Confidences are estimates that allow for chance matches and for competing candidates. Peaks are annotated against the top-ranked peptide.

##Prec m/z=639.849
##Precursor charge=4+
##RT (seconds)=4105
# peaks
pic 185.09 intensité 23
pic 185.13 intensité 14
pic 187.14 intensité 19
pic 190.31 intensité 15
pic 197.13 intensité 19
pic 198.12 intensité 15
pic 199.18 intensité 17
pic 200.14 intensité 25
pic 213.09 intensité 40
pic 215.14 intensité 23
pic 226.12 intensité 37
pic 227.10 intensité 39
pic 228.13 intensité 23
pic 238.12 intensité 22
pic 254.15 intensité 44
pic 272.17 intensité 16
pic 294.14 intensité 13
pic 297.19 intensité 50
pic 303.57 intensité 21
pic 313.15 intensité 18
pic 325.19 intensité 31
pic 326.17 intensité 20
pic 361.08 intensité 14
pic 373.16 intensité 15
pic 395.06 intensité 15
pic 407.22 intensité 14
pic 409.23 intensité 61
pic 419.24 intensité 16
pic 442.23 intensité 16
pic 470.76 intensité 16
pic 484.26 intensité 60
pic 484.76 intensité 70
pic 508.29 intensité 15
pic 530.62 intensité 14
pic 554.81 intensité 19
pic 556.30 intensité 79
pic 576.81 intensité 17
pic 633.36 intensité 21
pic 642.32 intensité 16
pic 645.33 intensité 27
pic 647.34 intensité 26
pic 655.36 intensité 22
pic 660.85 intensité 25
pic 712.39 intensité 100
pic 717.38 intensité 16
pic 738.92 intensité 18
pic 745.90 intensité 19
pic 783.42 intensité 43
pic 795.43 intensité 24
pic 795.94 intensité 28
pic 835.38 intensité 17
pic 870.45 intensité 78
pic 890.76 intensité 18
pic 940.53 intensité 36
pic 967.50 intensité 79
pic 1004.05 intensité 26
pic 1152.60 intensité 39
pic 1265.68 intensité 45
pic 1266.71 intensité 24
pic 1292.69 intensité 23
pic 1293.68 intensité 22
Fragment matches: y3 +PHR (409.23); y4 +F (556.30); y5 +V (655.36); y6 +G (712.39); y7 +A (783.42); y8 +S (870.45); y9 +P (967.50); y9²⁺ (484.26); y14²⁺ (745.90); b3 +VGP (254.15); b4 +A (325.19); b16²⁺ (795.43); a4 (297.19); int GPA (226.12); int AGV (228.13); int PSAG (313.15); int PALH (419.24); int PEPALH (645.33); y9²⁺ isotope (484.76); b16²⁺ isotope (795.94)
ID: VGPAPEPALHPVVPDLPSAGVFPHR
Certainty: high
Modified residues: none
Calculated monoisotopic mass: 2555.3649 Da
Taxon: Bos taurus
Precursor neutral mass: 2555.367 Da

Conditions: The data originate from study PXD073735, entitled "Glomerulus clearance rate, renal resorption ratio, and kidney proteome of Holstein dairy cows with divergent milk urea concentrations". The sample originates from Bos taurus. Recorded for this sample: strain: German Holstein; material: kidney cortex and medulla; medium: total mixed ration, 15% crude protein. The proteins were cleaved with trypsin. The instrument was Q Exactive HF.